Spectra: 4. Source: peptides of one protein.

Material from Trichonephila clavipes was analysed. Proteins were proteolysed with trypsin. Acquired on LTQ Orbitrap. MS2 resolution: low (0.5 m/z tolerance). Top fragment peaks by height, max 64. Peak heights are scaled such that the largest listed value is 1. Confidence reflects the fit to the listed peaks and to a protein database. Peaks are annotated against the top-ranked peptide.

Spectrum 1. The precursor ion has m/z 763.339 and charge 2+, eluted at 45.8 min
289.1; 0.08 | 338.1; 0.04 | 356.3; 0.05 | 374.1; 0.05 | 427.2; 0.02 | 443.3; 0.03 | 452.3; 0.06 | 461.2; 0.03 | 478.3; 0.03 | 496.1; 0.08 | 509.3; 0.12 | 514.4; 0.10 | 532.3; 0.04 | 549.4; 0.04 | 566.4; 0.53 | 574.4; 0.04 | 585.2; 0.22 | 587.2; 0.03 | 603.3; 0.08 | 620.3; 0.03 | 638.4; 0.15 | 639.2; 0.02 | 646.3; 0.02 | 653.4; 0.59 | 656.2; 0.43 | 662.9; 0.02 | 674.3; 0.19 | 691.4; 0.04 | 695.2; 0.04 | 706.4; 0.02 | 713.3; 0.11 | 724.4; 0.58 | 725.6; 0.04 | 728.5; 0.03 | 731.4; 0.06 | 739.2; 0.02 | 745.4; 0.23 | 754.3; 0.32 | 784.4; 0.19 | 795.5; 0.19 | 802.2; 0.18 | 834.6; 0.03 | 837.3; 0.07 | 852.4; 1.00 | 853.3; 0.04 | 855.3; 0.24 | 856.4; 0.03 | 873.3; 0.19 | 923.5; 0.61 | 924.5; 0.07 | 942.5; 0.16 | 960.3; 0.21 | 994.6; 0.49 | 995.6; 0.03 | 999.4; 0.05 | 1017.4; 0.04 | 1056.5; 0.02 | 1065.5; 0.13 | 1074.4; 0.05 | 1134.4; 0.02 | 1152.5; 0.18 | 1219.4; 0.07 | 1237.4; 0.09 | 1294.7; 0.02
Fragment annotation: 289.1 y3, 356.3 b5-H2O, 374.1 b5, 443.3 b6-H2O, 452.3 y4, 461.2 b6, 509.3 y5, 514.4 b7-H2O, 532.3 b7, 549.4 y6-NH3, 566.4 y6, 585.2 b8-H2O, 603.3 b8, 653.4 y7, 656.2 b9-H2O, 662.9 y16²⁺, 674.3 b9, 691.4 y17²⁺, 706.4 y8-H2O, 713.3 b10-H2O, 724.4 y8, 725.6 y8+i, 731.4 b10, 754.3 precursor-H2O²⁺, 784.4 b11-H2O, 795.5 y9, 802.2 b11, 852.4 y10, 853.3 y10+i, 855.3 b12-H2O, 856.4 b12-H2O+i, 873.3 b12, 923.5 y11, 924.5 y11+i, 942.5 b13-H2O, 960.3 b13, 994.6 y12, 995.6 y12+i, 999.4 b14-H2O, 1017.4 b14, 1056.5 b15-H2O, 1065.5 y13, 1074.4 b15, 1152.5 y14, 1237.4 b16, 1294.7 b17
Leading candidate: GSGGDSAAAGAASGGYGGR
Certainty: confident, 99%
Lower-ranked matches: none

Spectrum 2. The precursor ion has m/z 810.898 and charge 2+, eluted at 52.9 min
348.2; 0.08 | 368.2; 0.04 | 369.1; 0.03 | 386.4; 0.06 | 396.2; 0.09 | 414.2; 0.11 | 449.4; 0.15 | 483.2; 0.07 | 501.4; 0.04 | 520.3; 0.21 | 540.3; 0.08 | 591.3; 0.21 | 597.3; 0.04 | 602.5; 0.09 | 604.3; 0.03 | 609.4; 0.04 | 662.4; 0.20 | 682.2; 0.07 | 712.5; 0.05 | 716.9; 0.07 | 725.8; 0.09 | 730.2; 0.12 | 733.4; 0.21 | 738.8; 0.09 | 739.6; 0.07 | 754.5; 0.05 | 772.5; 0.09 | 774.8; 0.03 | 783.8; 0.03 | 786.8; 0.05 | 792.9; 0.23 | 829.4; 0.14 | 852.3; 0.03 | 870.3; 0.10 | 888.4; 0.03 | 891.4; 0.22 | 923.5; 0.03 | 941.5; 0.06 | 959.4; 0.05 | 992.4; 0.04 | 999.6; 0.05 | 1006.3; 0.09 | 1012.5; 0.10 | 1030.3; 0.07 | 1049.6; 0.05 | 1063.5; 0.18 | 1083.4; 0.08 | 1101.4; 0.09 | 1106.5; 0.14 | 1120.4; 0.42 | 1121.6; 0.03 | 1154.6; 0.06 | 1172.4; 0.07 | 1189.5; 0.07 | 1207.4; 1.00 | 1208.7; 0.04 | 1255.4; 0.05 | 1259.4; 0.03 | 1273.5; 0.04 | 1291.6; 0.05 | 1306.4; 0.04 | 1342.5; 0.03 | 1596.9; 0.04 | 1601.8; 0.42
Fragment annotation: 348.2 y4, 386.4 a5, 396.2 b5-H2O, 414.2 b5, 449.4 y5, 483.2 b6-H2O, 501.4 b6, 520.3 y6, 540.3 b7-H2O, 591.3 y7, 597.3 b8-H2O, 604.3 y15²⁺, 662.4 y8, 682.2 y17²⁺, 712.5 b9-H2O, 725.8 y18²⁺, 730.2 b9, 733.4 y9, 754.5 y19²⁺, 870.3 b11-H2O, 888.4 b11, 891.4 y11, 941.5 b12-H2O, 959.4 b12, 1006.3 y12, 1012.5 b13-H2O, 1030.3 b13, 1063.5 y13, 1083.4 b14-H2O, 1101.4 b14, 1120.4 y14, 1121.6 y14+i, 1154.6 b15-H2O, 1172.4 b15, 1189.5 y15-H2O, 1207.4 y15, 1273.5 b16, 1342.5 b17-H2O
Leading candidate: LGSGVSGGDSAAAAATSGGK
Certainty: confident, 99%
Lower-ranked matches: none

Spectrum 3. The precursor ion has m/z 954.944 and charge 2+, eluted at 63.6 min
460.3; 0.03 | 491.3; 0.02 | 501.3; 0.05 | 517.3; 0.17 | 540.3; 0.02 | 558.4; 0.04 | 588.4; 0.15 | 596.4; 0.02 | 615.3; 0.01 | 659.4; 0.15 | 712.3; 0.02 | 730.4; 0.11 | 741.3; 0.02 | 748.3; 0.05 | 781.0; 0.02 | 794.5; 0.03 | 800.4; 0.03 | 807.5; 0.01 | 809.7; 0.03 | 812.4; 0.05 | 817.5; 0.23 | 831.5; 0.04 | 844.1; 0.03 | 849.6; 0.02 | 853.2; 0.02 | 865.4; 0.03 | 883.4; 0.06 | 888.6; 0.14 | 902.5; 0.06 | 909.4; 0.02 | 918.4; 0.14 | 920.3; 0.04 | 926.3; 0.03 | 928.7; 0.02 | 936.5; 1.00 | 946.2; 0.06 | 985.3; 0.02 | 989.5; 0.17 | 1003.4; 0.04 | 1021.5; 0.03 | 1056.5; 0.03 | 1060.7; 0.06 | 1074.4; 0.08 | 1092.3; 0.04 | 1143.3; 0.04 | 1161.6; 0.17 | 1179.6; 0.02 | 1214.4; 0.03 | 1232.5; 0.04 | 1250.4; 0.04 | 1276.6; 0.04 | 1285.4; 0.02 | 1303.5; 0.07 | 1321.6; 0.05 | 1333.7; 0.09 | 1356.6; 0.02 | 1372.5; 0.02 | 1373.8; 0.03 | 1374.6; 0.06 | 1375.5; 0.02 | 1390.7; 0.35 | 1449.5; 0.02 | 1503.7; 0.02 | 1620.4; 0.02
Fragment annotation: 460.3 y5, 491.3 a6, 501.3 b6-H2O, 517.3 y6, 558.4 b7-H2O, 588.4 y7, 615.3 b8-H2O, 659.4 y8, 730.4 y9 or b9-H2O, 748.3 b9, 800.4 y10-NH3, 809.7 y20²⁺, 817.5 y10, 831.5 b10-H2O, 849.6 b10, 888.6 y11, 902.5 b11-H2O, 920.3 b11, 989.5 y12, 1003.4 b12-H2O, 1021.5 b12, 1060.7 y13, 1074.4 b13-H2O, 1161.6 y14, 1179.6 b14, 1276.6 y15, 1321.6 b16, 1333.7 y16, 1374.6 b17-H2O, 1375.5 b17-H2O+i, 1390.7 y17
Leading candidate: FGSGGIGGDTATASAAAGGNGGR
Certainty: confident, 99%
Lower-ranked matches: none

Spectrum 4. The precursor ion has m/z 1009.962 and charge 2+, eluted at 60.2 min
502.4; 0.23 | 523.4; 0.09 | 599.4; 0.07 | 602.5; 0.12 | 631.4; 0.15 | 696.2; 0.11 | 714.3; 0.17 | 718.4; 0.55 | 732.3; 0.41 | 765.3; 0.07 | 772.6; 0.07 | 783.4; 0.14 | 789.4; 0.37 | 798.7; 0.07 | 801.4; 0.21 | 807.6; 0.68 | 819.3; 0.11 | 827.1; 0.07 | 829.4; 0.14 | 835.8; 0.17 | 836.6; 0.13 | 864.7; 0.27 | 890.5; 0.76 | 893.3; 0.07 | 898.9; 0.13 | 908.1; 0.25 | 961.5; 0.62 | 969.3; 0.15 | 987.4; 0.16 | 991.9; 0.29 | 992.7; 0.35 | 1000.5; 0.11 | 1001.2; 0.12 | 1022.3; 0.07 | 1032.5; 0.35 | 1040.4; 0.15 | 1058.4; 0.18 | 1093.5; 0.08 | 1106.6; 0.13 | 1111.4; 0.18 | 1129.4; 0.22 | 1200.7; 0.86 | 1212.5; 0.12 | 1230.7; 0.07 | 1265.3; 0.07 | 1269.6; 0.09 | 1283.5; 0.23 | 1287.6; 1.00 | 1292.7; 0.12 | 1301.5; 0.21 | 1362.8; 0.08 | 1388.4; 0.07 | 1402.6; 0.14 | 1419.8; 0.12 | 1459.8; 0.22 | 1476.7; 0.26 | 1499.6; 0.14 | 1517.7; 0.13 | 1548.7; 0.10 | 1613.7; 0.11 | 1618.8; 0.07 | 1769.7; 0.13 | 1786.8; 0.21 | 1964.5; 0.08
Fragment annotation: 502.4 y5, 599.4 b8-H2O, 631.4 y6, 714.3 b9-H2O, 718.4 y7, 732.3 b9, 772.6 y8-NH3, 789.4 y8, 801.4 b10-H2O, 807.6 y18²⁺, 819.3 b10, 827.1 y19-H2O²⁺, 835.8 y19²⁺, 864.7 y20²⁺, 890.5 y9, 908.1 y21²⁺, 961.5 y10, 969.3 b12-H2O, 987.4 b12, 1001.2 precursor-H2O²⁺, 1032.5 y11, 1040.4 b13-H2O, 1058.4 b13, 1111.4 b14-H2O, 1129.4 b14, 1200.7 y13, 1212.5 b15-H2O, 1230.7 b15, 1269.6 y14-H2O, 1283.5 b16-H2O, 1287.6 y14, 1301.5 b16, 1388.4 b17, 1402.6 y15, 1459.8 y16, 1499.6 b18-H2O or y17-NH3, 1517.7 b18, 1613.7 y18, 1769.7 b21-H2O
Leading candidate: FGSGGPGGDSPAAATASEGNVGR
Certainty: confident, 99%
Lower-ranked matches: none

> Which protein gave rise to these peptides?
Major ampullate spidroin 1B variant 1 (MaSp1B1, A0A8X6WIH2).

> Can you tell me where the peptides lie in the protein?
LGSGVSGGDSAAAAATSGGK (166-185), FGSGGIGGDTATASAAAGGNGGR (220-242), FGSGGPGGDSPAAATASEGNVGR (889-911), GSGGDSAAAGAASGGYGGR (968-986).

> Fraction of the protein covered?
85 of 1167 residues; coverage 7%.